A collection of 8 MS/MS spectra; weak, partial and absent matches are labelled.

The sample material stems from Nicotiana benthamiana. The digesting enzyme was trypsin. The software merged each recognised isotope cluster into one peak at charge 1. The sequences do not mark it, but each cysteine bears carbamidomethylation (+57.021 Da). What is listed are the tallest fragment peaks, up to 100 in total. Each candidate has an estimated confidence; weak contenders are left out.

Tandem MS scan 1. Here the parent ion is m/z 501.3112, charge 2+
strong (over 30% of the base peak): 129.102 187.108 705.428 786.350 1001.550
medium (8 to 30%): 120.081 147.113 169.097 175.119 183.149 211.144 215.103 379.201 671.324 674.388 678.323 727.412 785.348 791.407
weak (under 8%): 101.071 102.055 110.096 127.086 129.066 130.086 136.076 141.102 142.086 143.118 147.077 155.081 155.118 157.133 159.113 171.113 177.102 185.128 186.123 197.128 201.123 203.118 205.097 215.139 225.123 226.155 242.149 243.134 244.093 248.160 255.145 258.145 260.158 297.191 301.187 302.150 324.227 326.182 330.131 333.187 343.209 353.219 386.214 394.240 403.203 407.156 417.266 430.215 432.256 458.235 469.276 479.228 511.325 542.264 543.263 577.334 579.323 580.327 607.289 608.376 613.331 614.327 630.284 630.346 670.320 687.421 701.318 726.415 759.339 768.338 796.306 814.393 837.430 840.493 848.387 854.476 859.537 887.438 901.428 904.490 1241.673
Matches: {"(+26)-AAKPPPIGPK": "speculative, 35%"}
Assignments: y1-H2O 129.10, y1-NH3 130.09, a2 141.10, y1 147.11, b2 169.10, y2-H2O 226.16, b3 297.19, y3 301.19, y7²⁺ 353.22, b4 394.24, y8²⁺ 417.27, y5 511.33, y6 608.38, y7 705.43

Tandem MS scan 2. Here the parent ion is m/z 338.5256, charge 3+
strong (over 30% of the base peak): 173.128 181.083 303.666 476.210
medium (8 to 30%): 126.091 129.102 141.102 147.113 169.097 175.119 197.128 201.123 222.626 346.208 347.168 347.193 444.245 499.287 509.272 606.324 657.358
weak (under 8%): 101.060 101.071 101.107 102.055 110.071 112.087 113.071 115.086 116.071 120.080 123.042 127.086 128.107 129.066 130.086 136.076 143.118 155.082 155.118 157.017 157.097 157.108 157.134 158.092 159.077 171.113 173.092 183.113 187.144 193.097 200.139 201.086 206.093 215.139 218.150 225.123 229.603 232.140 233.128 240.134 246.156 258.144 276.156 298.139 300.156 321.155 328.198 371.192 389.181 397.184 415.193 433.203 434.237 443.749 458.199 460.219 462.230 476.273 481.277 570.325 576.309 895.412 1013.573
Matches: {"KAEK(ac)APAEK": "tentative, 50%", "K(ac)AEKAPAEK": "speculative, 10%"}
The peaks do not settle the modification site.
Assignments (best match): a1 101.11, Imm-E 102.06, Imm-K(ac)-NH3 126.09, y1-H2O 129.10, y1-NH3 130.09, Imm-K(ac) 143.12, y1 147.11, b2-NH3 183.11, b2 200.14, y4²⁺ 222.63, y5²⁺ 258.14, y2 276.16, y3 347.19, b8²⁺ 434.24, y4 444.25, b4-H2O 481.28, b4 499.29, b5 570.33

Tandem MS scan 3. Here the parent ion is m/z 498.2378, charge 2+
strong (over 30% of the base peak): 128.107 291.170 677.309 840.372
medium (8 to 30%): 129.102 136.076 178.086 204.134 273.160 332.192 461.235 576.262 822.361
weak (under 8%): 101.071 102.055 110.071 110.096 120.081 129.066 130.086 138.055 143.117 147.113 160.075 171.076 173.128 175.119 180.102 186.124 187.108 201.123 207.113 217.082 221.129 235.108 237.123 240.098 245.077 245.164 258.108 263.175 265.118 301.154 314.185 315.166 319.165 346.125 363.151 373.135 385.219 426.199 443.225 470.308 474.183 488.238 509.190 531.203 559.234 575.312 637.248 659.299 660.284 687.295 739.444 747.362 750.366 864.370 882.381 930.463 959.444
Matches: {"(ac)-LYTDEQGK": "fair, 80%"}
Assignments: Imm-Q 101.07, Imm-E 102.06, a1 128.11, y1-H2O 129.10, y1-NH3 130.09, Imm-Y 136.08, y1 147.11, y2-H2O 186.12, y2-NH3 187.11, y2 204.13, internal TD 217.08, internal YT-CO 237.12, internal EQ-H2O 240.10, internal DE 245.08, internal EQ 258.11, internal YT 265.12, a2 291.17, b2-H2O 301.15, y3-NH3 315.17, b2 319.17, y3 332.19, internal TDE 346.13, internal DEQ 373.14, y4-H2O 443.23, y4 461.24, internal TDEQ 474.18, internal YTDE 509.19, y5-NH3 559.23, y5 576.26, y6-H2O 659.30, y6-NH3 660.28, y6 677.31, y7-H2O 822.36, y7 840.37

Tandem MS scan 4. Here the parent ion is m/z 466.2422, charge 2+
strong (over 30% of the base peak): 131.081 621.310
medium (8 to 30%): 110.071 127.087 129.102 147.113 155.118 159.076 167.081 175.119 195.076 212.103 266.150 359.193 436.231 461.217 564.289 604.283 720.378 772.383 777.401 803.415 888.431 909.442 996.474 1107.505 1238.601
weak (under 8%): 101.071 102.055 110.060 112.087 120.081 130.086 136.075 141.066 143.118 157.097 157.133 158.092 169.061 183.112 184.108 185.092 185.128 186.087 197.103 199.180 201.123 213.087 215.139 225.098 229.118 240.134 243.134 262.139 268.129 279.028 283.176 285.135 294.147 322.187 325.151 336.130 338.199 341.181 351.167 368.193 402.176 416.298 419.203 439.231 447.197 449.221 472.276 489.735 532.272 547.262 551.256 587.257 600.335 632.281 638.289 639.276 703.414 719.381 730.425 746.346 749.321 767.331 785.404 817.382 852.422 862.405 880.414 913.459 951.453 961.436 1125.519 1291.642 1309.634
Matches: {"(+26)-QGVGQNFR": "fair, 80%"}
Assignments: Imm-Q 101.07, Imm-R-NH3 112.09, Imm-F 120.08, a1 127.09, internal GV-CO 129.10, internal GV 157.10, y1-NH3 158.09, y1 175.12, a2 184.11, internal GQ 186.09, b2-NH3 195.08, b2 212.10, a3 283.18, b3-NH3 294.15, y2 322.19, b4-NH3 351.17, b4 368.19, y3-NH3 419.20, y3 436.23, internal GQNF 447.20, y4-NH3 547.26, y4 564.29, y5-NH3 604.28, y5 621.31, y6 720.38, y7 777.40

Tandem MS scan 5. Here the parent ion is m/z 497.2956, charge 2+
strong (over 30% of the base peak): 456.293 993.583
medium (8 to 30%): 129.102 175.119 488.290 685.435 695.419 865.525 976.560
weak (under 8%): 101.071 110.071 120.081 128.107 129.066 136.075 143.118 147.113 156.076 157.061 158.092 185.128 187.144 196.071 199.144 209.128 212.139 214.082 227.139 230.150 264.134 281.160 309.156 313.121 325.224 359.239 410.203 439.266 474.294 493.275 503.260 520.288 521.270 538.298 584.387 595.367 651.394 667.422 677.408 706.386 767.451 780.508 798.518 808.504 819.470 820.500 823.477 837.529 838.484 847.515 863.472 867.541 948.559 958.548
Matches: {"(ac)-LAATHVALR": "tentative, 40%"}
Assignments: Imm-H 110.07, a1 128.11, y1-NH3 158.09, y1 175.12, a2 199.14, b2-H2O 209.13, b2 227.14, y3 359.24, prec-H2O²⁺ 488.29, y5 595.37, b7 706.39, y7 767.45, b8 819.47, y8 838.48, prec 993.58

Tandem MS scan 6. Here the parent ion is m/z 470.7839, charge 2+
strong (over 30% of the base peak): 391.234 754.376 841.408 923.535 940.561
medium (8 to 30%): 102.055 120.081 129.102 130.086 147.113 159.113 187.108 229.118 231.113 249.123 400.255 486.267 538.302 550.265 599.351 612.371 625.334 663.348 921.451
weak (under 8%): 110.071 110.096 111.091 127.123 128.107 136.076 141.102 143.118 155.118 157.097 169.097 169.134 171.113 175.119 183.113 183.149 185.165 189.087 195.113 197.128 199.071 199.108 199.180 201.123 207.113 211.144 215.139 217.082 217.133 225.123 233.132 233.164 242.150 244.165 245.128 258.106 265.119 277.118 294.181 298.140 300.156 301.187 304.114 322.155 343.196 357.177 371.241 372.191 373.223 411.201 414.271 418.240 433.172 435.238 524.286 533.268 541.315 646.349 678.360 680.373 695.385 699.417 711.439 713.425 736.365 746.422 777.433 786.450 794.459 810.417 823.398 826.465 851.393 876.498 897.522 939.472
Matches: {"(+26)-KSWLPGVK": "speculative, 20%", "(+26)-KSWIPGVK": "speculative, 20%"}
These differ only by I and L, which have the same mass.
Assignments (best match): a1 127.12, y1-H2O 129.10, y1-NH3 130.09, y1 147.11, b1 155.12, b2-NH3 225.12, b2 242.15, y4 400.26, b3-NH3 411.20, b4-NH3 524.29, b4 541.32, b6-NH3 678.36, b6 695.39, y6 699.42, b7-NH3 777.43, y7 786.45, b7 794.46, prec 940.56

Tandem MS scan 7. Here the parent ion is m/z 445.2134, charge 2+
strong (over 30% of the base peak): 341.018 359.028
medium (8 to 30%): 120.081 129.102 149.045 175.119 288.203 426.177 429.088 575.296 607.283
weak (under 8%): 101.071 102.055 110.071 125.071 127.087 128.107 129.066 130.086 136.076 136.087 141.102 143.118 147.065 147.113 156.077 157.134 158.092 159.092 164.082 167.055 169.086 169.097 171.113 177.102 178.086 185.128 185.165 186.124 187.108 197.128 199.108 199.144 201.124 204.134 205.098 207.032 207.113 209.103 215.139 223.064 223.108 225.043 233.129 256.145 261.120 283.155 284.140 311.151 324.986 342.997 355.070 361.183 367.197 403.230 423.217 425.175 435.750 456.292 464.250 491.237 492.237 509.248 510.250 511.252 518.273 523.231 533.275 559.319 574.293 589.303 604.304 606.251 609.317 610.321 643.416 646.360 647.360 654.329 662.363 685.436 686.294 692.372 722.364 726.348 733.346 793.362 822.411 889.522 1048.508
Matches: {"(+26)-HFDPYGK": "fair, 70%"}
Assignments: Imm-H 110.07, Imm-F 120.08, y1-H2O 129.10, y1-NH3 130.09, Imm-Y 136.08, a1 136.09, y1 147.11, b1 164.08, y2-H2O 186.12, y2-NH3 187.11, y2 204.13, a2 283.16, b2 311.15, y3 367.20, b3 426.18, y4 464.25, b4 523.23, b5 686.29, y6 726.35

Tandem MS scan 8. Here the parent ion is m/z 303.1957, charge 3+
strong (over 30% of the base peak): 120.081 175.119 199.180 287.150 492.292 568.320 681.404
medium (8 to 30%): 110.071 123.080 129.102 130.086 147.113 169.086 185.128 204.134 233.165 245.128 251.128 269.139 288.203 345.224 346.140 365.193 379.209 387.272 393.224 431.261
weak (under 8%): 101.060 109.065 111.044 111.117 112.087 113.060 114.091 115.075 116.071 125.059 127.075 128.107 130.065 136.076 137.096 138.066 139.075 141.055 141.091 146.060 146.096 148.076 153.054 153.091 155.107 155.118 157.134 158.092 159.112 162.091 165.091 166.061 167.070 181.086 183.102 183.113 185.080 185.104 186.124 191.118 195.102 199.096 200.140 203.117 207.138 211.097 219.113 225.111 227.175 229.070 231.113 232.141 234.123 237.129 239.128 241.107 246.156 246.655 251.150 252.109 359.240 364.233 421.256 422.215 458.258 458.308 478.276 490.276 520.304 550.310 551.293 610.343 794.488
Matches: {"LIIHNLGK": "firm, 99%"}
Theoretical neutral mass: 906.5651 Da
Matched intensity: 32%
Assignments: Imm-H 110.07, y1-H2O 129.10, y1-NH3 130.09, y1 147.11, y3²⁺ 159.11, y2-H2O 186.12, a2 199.18, y2 204.13, b2 227.18, internal IIH 364.23, internal IHN 365.19, internal HNLG 422.22, y4 431.26, internal IIHN 478.28, y5-NH3 551.29, y5 568.32, y6 681.40, y7 794.49